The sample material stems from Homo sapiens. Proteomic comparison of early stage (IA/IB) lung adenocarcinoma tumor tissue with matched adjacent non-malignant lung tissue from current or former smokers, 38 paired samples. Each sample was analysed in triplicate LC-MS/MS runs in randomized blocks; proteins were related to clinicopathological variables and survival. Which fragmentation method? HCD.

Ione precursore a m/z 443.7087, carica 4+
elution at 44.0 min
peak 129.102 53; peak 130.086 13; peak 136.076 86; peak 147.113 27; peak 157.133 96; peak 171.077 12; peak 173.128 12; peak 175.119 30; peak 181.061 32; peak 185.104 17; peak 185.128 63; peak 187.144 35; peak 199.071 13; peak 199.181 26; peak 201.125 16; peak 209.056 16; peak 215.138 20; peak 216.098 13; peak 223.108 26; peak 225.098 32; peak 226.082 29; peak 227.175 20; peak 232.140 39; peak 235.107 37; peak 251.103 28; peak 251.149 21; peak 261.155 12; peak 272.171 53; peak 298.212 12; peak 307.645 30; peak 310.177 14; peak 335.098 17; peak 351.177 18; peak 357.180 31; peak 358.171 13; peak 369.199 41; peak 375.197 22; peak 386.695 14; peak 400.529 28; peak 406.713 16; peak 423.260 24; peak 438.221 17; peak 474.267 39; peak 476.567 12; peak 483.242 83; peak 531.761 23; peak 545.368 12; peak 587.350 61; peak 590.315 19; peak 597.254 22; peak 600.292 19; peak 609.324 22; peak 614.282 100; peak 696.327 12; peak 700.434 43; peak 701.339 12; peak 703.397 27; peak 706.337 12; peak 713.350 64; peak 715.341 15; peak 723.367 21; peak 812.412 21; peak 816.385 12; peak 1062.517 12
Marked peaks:
| m/z | ion |
|---|---|
| 136.076 | immonium Y |
| 175.119 | y1 |
| 185.104 | y3²⁺ |
| 216.098 | a2 |
| 223.108 | internal SY-CO |
| 225.098 | internal HS |
| 226.082 | b2-H2O |
| 232.140 | y2 |
| 251.103 | internal SY |
| 251.149 | internal LH |
| 307.645 | y5²⁺ |
| 357.180 | y6²⁺ |
| 369.199 | y3 |
| 400.529 | y10³⁺ |
| 406.713 | y7²⁺ |
| 438.221 | y11³⁺ |
| 476.567 | y12³⁺ |
| 483.242 | y4 |
| 531.761 | y9²⁺ |
| 597.254 | y5-NH3 |
| 600.292 | y10²⁺ |
| 614.282 | y5 |
| 696.327 | y6-NH3 |
| 713.350 | y6 |
| 812.412 | y7 |
| 1062.517 | y9 |
Peptide: ENTDLHSYVVMNHGR (0.99)
PTMs: none
Chemical formula: C74H114N24O25S
Protein: Nidogen-1 (NID1, P14543)
Residues: 454-468